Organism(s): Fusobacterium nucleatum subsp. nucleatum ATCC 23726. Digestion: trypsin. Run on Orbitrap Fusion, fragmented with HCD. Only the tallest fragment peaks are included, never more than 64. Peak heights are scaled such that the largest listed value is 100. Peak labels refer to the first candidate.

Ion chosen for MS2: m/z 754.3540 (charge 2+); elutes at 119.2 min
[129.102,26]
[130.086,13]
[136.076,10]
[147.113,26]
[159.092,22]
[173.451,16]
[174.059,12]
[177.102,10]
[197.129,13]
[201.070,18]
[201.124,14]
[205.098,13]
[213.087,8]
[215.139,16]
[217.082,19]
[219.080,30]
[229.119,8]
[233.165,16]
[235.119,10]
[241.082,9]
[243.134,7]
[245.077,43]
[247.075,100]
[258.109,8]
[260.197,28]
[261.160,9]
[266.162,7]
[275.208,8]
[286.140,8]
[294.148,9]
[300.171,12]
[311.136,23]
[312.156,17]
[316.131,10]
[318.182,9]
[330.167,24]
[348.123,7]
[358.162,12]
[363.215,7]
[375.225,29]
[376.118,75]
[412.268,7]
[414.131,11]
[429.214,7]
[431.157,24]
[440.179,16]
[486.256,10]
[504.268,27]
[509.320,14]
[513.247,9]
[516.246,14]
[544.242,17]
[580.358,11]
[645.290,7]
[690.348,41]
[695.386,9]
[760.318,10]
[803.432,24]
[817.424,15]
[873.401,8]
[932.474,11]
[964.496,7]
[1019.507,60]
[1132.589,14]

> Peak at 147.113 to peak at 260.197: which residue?
Taking the difference yields 113.084, in agreement with leucine or isoleucine (L/I), residue mass 113.084.

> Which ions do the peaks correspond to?
147.113 -> y1 +K | 260.197 -> y2 +L | 375.225 -> y3 +D | 504.268 -> y4 +E | 690.348 -> y5 +W | 803.432 -> y6 +L | 932.474 -> y7 +E | 1019.507 -> y8 +S | 1132.589 -> y9 +I | 247.075 -> b2 +MD | 376.118 -> b3 +E | 129.102 -> y1-H2O | 130.086 -> y1-NH3 | 486.256 -> y4-H2O | 219.080 -> a2 | 348.123 -> a3 | 201.124 -> IS internal | 215.139 -> EI-CO internal | 217.082 -> SE internal | 229.119 -> DL internal | 243.134 -> EI internal | 245.077 -> DE internal | 300.171 -> LW internal | 312.156 -> EIS-H2O internal | 316.131 -> WE internal | 330.167 -> EIS internal | 358.162 -> DEI internal | 429.214 -> ELW internal | 431.157 -> WED internal | 516.246 -> SELW internal | 544.242 -> LWED internal | 159.092 -> W immonium

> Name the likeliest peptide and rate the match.
MDEISELWEDLK
P(correct): 99%

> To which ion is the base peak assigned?
m/z 247.075 is b2: the first 2 residues (MD), charge 1+.

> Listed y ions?
y1, y2, y3, y4, y5, y6, y7, y8 and y9.